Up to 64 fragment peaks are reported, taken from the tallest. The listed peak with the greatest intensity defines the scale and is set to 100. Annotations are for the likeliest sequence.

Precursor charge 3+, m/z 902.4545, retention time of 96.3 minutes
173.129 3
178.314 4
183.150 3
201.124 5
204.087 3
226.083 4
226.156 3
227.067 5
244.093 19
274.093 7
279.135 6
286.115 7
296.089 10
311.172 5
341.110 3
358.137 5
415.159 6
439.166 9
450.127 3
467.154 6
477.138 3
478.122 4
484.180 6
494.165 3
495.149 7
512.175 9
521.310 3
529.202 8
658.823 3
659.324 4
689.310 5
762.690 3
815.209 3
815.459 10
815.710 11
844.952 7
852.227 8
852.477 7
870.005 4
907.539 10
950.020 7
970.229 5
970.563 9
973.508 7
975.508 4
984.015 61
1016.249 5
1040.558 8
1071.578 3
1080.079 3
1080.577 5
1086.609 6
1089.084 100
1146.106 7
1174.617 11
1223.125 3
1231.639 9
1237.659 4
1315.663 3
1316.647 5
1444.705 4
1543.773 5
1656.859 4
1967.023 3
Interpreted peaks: y2 = 279.135, y3 = 439.166, y5 = 689.310, y7 = 973.508, y10 = 1315.663, y11 = 1444.705, y12 = 1543.773, y13 = 1656.859, y16 = 1967.023, y16^2 = 984.015, y17^2 = 1040.558, y18^2 = 1089.084, y19^2 = 1146.106, y20^2 = 1174.617, y21^2 = 1231.639, b2 = 244.093, b3 = 358.137, b4 = 415.159, b5 = 529.202, y16-17^2 = 975.508, y18-18^2 = 1080.079, y18-17^2 = 1080.577, y21-17^2 = 1223.125, b2-18 = 226.083, b2-17 = 227.067, b3-17 = 341.110, b5-17 = 512.175, int NGN = 286.115, int PNV = 311.172, int PLPNV = 521.310
Suggested sequence: DQNGNPLPNVIVEVQDRKHIC[+57.0215]PY (prob. 99%)
Formula: C117H185N35O37S
Monoisotopic mass: 2704.3391 Da
Explained intensity: 64%
Bonds covered: 14 of 22
From protein: Carboxypeptidase M (CPM, P14384)
Residues: 321-343
Species: Homo sapiens
Measured neutral mass: 2704.342 Da
Residues the ladder does not order: D1-Q2, P8-V10, V14-D16, R17-K18, H19-I20, P22-Y23

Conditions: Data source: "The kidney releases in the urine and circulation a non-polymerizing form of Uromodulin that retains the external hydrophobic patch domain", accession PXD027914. Sampled organism(s): Homo sapiens. Recorded for this sample: method: Orbitrap Fusion Lumos, chymotrypsin digest, EThcD. Proteolytic enzyme: chymotrypsin. Fragmentation | HCD.